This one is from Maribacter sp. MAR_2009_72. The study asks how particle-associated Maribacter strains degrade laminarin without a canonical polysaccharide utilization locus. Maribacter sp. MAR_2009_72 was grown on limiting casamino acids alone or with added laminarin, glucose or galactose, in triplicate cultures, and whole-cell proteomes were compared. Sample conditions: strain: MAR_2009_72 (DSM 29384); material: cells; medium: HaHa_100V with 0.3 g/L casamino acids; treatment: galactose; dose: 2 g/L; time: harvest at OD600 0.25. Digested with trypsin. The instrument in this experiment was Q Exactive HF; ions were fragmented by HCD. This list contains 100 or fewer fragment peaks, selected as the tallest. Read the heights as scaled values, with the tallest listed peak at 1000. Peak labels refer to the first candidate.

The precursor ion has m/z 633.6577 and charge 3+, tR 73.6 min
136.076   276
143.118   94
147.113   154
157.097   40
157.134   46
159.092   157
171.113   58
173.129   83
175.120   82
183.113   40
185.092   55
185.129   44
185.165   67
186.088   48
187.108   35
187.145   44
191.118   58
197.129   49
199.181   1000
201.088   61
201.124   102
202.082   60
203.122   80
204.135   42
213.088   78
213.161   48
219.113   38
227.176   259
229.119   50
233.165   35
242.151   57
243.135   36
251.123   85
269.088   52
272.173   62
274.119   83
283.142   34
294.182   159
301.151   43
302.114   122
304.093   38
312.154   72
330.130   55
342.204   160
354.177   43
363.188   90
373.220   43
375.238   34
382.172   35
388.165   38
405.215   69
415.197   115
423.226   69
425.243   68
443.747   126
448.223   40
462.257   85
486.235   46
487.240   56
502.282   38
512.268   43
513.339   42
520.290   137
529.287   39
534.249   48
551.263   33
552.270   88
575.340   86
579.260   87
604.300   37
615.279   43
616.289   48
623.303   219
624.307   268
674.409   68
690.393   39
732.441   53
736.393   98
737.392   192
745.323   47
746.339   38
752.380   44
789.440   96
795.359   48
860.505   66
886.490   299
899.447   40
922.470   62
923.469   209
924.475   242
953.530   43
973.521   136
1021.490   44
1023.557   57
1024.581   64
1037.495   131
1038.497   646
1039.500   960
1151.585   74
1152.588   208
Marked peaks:
- y1, 147.113
- y3, 363.188
- y4, 462.257
- y5, 575.340
- y6, 674.409
- y7, 789.440
- y8, 886.490
- y8++, 443.747
- y9, 973.521
- b5, 579.260
- a2, 251.123
- a5, 551.263
Peptide: MFSNVFSISPDVIVSEK
Estimated confidence: 90%
Formula: C86H135N19O27S
Calculated monoisotopic mass: 1897.9496 Da
Error: +0.9 ppm
Explained intensity: 13%
Bond coverage: 9 of 16
Apparently also in the isolation window: IIDWLAEEFK, charge 2, m/z 632.34; its peaks: b2 227.176, y2 294.182, b3 342.204, y3 423.226, y4 552.270, y5 623.303, y6 736.393, y7 922.470, y8 1037.495